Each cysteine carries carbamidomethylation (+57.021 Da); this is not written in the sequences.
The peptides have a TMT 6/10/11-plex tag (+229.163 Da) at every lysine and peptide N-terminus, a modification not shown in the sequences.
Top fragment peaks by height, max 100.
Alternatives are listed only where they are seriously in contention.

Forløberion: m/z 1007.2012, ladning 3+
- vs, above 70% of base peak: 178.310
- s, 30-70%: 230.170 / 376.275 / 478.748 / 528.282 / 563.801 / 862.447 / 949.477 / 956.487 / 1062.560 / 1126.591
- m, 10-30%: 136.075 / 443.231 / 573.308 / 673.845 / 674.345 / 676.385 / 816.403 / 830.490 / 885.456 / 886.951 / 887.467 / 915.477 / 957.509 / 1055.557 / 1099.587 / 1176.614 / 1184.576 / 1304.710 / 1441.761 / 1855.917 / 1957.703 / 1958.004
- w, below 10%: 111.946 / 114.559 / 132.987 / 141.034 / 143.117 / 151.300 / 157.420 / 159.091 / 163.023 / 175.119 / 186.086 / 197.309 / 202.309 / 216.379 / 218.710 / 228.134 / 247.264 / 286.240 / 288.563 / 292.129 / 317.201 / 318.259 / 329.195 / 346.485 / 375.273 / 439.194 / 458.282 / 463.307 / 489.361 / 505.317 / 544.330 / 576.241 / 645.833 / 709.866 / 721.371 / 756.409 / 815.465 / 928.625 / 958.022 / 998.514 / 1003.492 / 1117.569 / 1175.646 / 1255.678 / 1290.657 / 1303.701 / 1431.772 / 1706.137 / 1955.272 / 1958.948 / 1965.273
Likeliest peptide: SINPDEAVAYGAAVQGAILSGEGNEK isolated at M+1
Posterior probability: 0.90
Modifications: only the fixed ones
Elemental formula: C125[13C]8H214N32[15N]2O45
Calculated mass: 3017.5711 Da
Share of listed intensity explained: 35%
Cleavages seen: 16 of 25
Order not fixed by the main ion series: I2-N3, P4-D5, Y10-V14, G16-A17, G21-E22, G23-N24
Matched peaks: imm Y 136.075; intact tag 230.170; internal AYG 292.129; b1 317.201; y1 376.275; y2 505.317; b3 544.330; y4 676.385; b5 756.409; y6 862.447; b6 885.456; y7 949.477; b7 956.487; b8 1055.557; y8 1062.560; b9 1126.591; y9 1175.646; y11 1303.701; y11 iso1 1304.710; y12 1431.772

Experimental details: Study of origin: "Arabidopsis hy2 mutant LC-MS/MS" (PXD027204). This sample is of Arabidopsis thaliana origin. Conditions of this sample: strain: Col-4; material: seedlings; genotype: wild type; medium: half-strength Murashige and Skoog, 1% sucrose, agar; fraction: 5. Proteins were subjected to digestion with trypsin. Peptides were fragmented with HCD and the spectra were recorded on Orbitrap Fusion Lumos.